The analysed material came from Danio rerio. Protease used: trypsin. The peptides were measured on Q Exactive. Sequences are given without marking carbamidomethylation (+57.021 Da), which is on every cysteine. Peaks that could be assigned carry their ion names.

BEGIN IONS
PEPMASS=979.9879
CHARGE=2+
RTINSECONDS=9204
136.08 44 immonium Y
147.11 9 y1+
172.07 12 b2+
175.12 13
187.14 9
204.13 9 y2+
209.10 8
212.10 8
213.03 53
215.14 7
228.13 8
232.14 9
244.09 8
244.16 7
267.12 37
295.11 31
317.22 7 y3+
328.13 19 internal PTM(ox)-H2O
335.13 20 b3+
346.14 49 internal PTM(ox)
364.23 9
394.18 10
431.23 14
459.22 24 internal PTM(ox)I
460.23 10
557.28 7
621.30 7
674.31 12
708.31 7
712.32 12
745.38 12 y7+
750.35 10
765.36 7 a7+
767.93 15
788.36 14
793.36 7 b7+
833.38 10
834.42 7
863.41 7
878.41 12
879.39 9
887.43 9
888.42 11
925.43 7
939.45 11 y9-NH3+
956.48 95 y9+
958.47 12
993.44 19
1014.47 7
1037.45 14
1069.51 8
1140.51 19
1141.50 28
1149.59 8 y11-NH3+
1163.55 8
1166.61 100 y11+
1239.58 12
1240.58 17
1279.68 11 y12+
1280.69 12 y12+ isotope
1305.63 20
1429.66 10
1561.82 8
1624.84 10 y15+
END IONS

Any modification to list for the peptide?
Yes. On the peptide: oxidation on M6.

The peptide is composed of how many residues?
18 residues in total.

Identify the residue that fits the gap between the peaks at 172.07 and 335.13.
The match is tyrosine (Y): gap 163.06, residue mass 163.06.

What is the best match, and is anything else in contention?
#1 NGYPTM(ox)IPIPNNNAELGK (very strong, 99%)

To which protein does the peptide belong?
Metalloendopeptidase (c6ast4, Q4QRC8), residues 230 to 247.

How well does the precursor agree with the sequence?
m/z calculated: 979.9857. Resulting error: +2.3 ppm.

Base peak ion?
Ion: y11+. m/z: 1166.61. Corresponds to the last 11 residues (PIPNNNAELGK), charge 1+.